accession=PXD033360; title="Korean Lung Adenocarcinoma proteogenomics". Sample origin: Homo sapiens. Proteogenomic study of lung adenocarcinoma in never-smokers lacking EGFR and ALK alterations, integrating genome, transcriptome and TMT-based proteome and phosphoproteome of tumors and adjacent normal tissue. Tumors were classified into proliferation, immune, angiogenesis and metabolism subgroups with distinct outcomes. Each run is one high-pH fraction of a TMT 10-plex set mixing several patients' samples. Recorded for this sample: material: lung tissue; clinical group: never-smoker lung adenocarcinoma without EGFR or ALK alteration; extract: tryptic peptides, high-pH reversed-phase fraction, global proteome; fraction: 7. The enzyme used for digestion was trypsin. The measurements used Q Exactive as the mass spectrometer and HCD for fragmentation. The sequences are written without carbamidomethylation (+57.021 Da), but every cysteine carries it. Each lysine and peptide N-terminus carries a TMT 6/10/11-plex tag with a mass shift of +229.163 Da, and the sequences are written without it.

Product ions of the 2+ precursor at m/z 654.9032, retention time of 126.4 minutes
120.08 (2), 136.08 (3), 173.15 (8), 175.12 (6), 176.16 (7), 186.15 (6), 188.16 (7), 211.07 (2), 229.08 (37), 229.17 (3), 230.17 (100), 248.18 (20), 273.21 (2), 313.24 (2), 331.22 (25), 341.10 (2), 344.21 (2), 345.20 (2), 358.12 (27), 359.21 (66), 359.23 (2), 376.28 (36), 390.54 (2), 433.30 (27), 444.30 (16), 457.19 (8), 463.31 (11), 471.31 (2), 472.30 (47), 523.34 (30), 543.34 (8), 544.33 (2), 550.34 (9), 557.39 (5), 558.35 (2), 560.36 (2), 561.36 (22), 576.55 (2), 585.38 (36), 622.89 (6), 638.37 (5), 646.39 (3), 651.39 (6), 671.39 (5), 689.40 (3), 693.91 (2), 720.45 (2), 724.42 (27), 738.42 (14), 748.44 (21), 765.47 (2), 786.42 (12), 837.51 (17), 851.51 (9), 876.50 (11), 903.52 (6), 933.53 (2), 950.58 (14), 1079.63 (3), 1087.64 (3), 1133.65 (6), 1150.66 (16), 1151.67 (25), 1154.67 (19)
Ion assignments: 376.28 = y1 +K, 433.30 = y2 +G, 561.36 = y3 +Q, 724.42 = y4 +Y, 837.51 = y5 +L, 950.58 = y6 +I, 359.21 = b1 +E, 472.30 = b2 +I, 585.38 = b3 +L, 748.44 = b4 +Y, 876.50 = b5 +Q, 933.53 = b6 +G, 544.33 = y3-NH3, 331.22 = a1, 444.30 = a2, 557.39 = a3, 720.45 = a4, 646.39 = prec-NH3^2, 136.08 = immonium Y, 230.17 = cleaved tag
Potential peptides:
#1 EILYQGK, very likely
Chemical formula: C55[13C]8H103N11[15N]2O16
Matched intensity: 57%
Backbone bonds with an ion: 6 of 6
From protein: GRAM domain-containing protein 2B (GRAMD2B, Q96HH9)
Organism: Homo sapiens
Measured neutral mass: 1307.792 Da
Order not shown by the fragments: none